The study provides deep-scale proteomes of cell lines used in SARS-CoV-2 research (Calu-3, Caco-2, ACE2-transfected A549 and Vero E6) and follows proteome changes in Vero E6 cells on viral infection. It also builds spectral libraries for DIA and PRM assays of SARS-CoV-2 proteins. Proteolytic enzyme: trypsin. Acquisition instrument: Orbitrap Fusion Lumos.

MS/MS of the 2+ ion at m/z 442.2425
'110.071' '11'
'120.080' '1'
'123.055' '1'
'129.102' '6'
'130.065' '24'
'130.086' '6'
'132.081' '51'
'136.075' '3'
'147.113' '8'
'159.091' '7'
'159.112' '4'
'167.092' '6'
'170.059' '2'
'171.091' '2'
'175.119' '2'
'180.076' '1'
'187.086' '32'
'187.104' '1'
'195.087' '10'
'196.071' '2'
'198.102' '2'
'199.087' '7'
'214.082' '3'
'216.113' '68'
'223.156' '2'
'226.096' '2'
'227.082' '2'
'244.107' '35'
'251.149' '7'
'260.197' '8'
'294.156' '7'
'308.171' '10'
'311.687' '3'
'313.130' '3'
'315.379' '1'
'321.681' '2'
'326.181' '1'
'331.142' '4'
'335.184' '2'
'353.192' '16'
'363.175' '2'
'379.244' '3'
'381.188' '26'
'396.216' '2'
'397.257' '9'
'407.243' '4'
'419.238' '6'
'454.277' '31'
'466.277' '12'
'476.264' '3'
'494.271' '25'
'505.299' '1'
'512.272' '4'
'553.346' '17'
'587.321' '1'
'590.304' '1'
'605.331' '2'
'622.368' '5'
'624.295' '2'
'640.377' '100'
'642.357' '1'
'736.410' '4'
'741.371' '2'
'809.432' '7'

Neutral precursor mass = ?
882.470 Da, calculated as (m/z − 1.00728) × 2.

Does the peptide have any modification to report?
No modifications to list.

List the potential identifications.
1) GWSVGHLK, 99%

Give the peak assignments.
640.377 = y6, 216.113 = a2, 244.107 = b2, 454.277 = y4, 381.188 = internal SVGH, 553.346 = y5, 110.071 = imm. H, 195.087 = internal GH, 308.171 = internal GHL, 397.257 = y3, 147.113 = y1, 260.197 = y2, 159.091 = imm. W, 294.156 = internal VGH, 809.432 = y7-NH3, 251.149 = internal HL, 129.102 = y1-H2O, 167.092 = internal GH-CO, 130.086 = y1-NH3, 622.368 = y6-H2O, 407.243 = internal VGHL, 331.142 = b3, 311.687 = y6-H2O^2, 379.244 = y3-H2O, 313.130 = b3-H2O, 226.096 = b2-H2O, 223.156 = internal HL-CO

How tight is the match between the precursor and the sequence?
The error is -0.8 ppm, given a calculated m/z of 442.2429.

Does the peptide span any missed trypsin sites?
No missed cleavages.

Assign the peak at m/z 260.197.
m/z 260.197 is identified as y2, representing the last 2 residues (LK), charge 1+.

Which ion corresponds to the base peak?
For m/z 640.377, the assignment is y6: the last 6 residues (SVGHLK), charge 1+.